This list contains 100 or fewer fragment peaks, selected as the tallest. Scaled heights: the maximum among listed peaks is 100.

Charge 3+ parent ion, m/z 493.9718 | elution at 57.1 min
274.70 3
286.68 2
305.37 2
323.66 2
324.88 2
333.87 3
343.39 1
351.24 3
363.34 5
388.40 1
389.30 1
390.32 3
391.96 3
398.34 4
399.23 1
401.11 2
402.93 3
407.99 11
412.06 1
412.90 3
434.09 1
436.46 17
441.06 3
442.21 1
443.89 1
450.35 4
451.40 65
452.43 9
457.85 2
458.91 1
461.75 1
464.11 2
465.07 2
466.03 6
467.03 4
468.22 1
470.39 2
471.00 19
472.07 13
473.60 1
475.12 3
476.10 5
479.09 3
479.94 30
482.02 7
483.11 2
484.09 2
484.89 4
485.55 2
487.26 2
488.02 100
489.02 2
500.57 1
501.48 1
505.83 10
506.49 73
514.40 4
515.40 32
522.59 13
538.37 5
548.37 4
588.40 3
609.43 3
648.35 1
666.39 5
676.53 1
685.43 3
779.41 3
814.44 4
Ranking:
1. (tmtpro)-GLPLEGSAK(tmtpro) - very high
Formula: C54[13C]14H116N12[15N]4O19
Calculated mass: 1478.8954 Da
Bonds covered: 5 of 8
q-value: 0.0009
Protein match: Retinoblastoma-binding protein 5 (RBBP5, Q15291)
Protein's organism: Homo sapiens
Precursor neutral mass: 1478.894 Da
Marked peaks:
| m/z | ion |
|---|---|
| 488.02 | precursor-H2O+++ |
| 506.49 | b8-H2O++ |
| 451.40 | y1 |
| 515.40 | b8++ |
| 479.94 | b7++ |
| 471.00 | b7-H2O++ |
| 436.46 | b6++ |
| 522.59 | y2 |
| 407.99 | b5++ |
| 452.43 | y1 isotope |
| 666.39 | y4 |
| 398.34 | y5++ |
| 814.44 | b5 |
| 609.43 | y3 |
| 333.87 | y4++ |
| 685.43 | b4 |

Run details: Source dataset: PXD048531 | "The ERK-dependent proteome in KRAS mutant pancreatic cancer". Organism of origin: Homo sapiens. Sample conditions: material: cultured cells; health: pancreatic ductal adenocarcinoma (KRAS mutant); extract: total peptides (global proteome); multiplexed conditions: SCH772984 1 uM vs vehicle (DMSO), 1 h and 24 h; fraction: 8. For digestion, trypsin was used. Fragmentation by CID; spectra measured on Orbitrap Fusion Lumos. Expect fragment mass errors of up to 0.5 m/z.